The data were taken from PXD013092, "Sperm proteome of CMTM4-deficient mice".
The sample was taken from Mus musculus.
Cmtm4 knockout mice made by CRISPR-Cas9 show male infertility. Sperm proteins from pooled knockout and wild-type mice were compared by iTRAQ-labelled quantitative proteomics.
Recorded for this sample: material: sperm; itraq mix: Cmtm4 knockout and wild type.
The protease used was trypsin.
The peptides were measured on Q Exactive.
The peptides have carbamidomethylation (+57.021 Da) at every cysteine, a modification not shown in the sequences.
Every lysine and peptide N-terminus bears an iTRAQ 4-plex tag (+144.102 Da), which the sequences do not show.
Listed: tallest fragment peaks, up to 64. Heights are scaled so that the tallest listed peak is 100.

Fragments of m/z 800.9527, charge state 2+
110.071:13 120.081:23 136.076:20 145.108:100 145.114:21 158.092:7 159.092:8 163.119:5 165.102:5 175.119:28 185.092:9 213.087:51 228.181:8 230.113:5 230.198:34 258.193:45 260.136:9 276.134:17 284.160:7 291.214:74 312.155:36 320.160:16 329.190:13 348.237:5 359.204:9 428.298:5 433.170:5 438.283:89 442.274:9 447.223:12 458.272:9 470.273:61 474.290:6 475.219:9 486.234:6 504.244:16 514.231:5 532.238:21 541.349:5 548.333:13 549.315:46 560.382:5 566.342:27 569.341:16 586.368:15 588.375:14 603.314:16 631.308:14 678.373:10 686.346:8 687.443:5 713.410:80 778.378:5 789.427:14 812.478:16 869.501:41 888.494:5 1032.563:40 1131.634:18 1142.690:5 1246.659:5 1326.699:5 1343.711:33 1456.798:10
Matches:
1) LPDVYGVFQFK | near certain
Formula: C73[13C]6H117N15[15N]2O18 | Explained intensity: 76% | From protein: Dolichyl-diphosphooligosaccharide--protein glycosyltransferase 48 kDa subunit (Ddost, O54734) | Position in protein: 366-376 | Organism: Mus musculus | Neutral mass: 1599.891 Da
Peak annotations:
| m/z | ion |
|---|---|
| 145.11 | intact tag |
| 438.28 | y2+ |
| 713.41 | y4+ |
| 291.21 | y1+ |
| 470.27 | b3+ |
| 213.09 | int. PD |
| 549.32 | y3-NH3+ |
| 258.19 | b1+ |
| 869.50 | y6+ |
| 1032.56 | y7+ |
| 312.16 | int. PDV |
| 230.20 | a1+ |
| 1343.71 | y10+ |
| 566.34 | y3+ |
| 120.08 | F immonium |
| 532.24 | int. PDVYG |
| 136.08 | Y immonium |
| 1131.63 | y8+ |
| 276.13 | int. FQ |
| 812.48 | y5+ |
| 320.16 | int. VYG |
| 569.34 | b4+ |
| 789.43 | b6+ |
| 631.31 | int. PDVYGV |
| 548.33 | y3-H2O+ |
| 185.09 | int. PD-CO |
| 475.22 | int. PDVY |
| 442.27 | a3+ |
| 541.35 | a4+ |
| 1246.66 | y9+ |
| 888.49 | b7+ |